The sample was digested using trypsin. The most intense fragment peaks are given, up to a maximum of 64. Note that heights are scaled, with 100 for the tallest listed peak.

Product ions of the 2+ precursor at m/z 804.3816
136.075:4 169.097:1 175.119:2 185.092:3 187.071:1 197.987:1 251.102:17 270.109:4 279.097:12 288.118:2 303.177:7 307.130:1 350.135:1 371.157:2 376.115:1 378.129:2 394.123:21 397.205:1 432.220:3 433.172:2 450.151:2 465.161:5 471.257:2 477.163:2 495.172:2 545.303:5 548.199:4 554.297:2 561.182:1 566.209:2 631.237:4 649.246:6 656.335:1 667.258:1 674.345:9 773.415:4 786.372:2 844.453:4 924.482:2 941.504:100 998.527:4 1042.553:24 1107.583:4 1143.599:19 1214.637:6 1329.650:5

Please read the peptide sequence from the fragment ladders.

Given a precursor m/z of 804.3816 and a charge of 2+, the neutral mass equals 1606.749 Da.

For the y series, read from the C-terminus and start from water plus a proton (19.018):
y1 175.119: +156.101 = R
y2 303.177: +128.058 = Q
y3 432.220: +129.043 = E
y4 545.303: +113.083 = L/I
y5 674.345: +129.042 = E
y6 773.415: +99.070 = V
y7 844.453: +71.038 = A
y8 941.504: +97.051 = P
y9 1042.553: +101.049 = T
y10 1143.599: +101.046 = T
y11 1214.637: +71.038 = A
Taking the last y ion from MH+ leaves 393.12 = unidentified residues

From a start of one proton (1.007), the b ions read from the N-terminal end:
b2 279.097: +278.090 = tentatively D + Y, or F + M, or M + M(+15.99), order unknown
b3 394.123: +115.026 = D
b4 465.161: +71.038 = A
b5 566.209: +101.048 = T
b6 667.258: +101.049 = T

Partial sequence: (278.090 Da)DATTPAVELEQR. L stands for leucine or isoleucine, which have the same mass.

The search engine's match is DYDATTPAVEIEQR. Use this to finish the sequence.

278.090 Da is DY, whose residues add up to 278.090.
The whole peptide comes to 1606.747 Da, against 1606.749 measured.

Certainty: firm
Ions assigned:
| m/z | ion |
|---|---|
| 941.504 | y(8) |
| 1042.553 | y(9) |
| 394.123 | b(3) |
| 1143.599 | y(10) |
| 251.102 | a(2) |
| 279.097 | b(2) |
| 674.345 | y(5) |
| 303.177 | y(2) |
| 649.246 | b(6)-H2O |
| 1214.637 | y(11) |
| 545.303 | y(4) |
| 465.161 | b(4) |
| 773.415 | y(6) |
| 844.453 | y(7) |
| 548.199 | b(5)-H2O |
| 136.075 | imm(Y) |
| 270.109 | int. DAT-H2O |
| 432.220 | y(3) |
| 924.482 | y(8)-NH3 |
| 175.119 | y(1) |
| 288.118 | int. DAT |
| 471.257 | y(8) 2+ |
| 566.209 | b(5) |
| 376.115 | b(3)-H2O |
| 667.258 | b(6) |
| 397.205 | int. PAVE |
| 656.335 | y(5)-H2O |
| 350.135 | int. YDA |
| 187.071 | int. DA |
| 169.097 | int. PA |